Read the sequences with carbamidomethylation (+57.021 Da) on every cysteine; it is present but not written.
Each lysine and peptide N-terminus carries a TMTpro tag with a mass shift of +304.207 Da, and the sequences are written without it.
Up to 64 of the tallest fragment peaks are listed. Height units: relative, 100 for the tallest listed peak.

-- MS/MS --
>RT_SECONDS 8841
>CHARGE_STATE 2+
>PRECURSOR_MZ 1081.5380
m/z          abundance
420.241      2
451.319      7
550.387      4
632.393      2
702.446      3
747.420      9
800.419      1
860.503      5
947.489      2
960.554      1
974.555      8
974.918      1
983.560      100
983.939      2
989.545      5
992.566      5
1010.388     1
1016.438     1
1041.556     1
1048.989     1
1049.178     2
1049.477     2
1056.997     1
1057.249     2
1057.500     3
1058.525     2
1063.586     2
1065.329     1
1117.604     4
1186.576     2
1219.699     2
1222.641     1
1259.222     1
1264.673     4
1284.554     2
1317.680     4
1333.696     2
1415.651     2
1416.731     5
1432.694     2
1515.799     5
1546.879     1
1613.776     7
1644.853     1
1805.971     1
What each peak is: 451.319 -> y1, 550.387 -> y2, 1415.651 -> y8, 420.241 -> b1, 632.393 -> b3, 747.420 -> b4, 860.503 -> b5, 989.545 -> b6, 1117.604 -> b7, 1264.673 -> b8, 800.419 -> y4-H3PO4, 947.489 -> y5-H3PO4, 1284.554 -> y7-H2O, 1317.680 -> y8-H3PO4, 1432.694 -> y9-H3PO4, 1644.853 -> y11-H3PO4, 1333.696 -> b9-H3PO4, 1613.776 -> b11-H3PO4
Matches:
1. DVLDIEQFS(+79.97)T(+79.97)VK, 99%
Mods: phosphorylation on S9 and phosphorylation on T10
Calculated monoisotopic mass: 2161.0606 Da
Matched intensity: 30%
Bonds covered: 9 of 11
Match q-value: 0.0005
Precursor neutral mass: 2161.061 Da

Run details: The sample was obtained from Mus musculus. Sample conditions: material: bone marrow-derived macrophages. The sample was digested using trypsin. Tandem mass spectra were obtained on Orbitrap Eclipse by means of CID fragmentation.